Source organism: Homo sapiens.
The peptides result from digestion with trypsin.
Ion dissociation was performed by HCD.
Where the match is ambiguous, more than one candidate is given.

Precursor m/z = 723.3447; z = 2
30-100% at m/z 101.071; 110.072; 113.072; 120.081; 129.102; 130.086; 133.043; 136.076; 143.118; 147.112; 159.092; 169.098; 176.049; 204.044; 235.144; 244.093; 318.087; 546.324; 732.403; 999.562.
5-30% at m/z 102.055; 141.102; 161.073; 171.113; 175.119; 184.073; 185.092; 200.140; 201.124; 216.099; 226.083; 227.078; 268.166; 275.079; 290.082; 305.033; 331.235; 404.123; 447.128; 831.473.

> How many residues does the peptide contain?
12 residues in total.

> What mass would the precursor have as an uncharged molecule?
(m/z − 1.00728) × 2 = 1444.675 Da.

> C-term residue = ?
Lysine, written K.

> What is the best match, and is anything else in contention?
{"(carb)-C(cam)NEPAVWSQLAK": "very strong"}

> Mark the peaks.
ion	m/z
y1	147.112
y3	331.235
y5	546.324
y6	732.403
y7	831.473
y9	999.562
b1	204.044
b2	318.087
b3	447.128
y1-H2O	129.102
y1-NH3	130.086
y2-H2O	200.140
y2-NH3	201.124
a1	176.049
internal-PAV	268.166
imm Q	101.071
imm E	102.055
imm C(cam)	133.043
imm W	159.092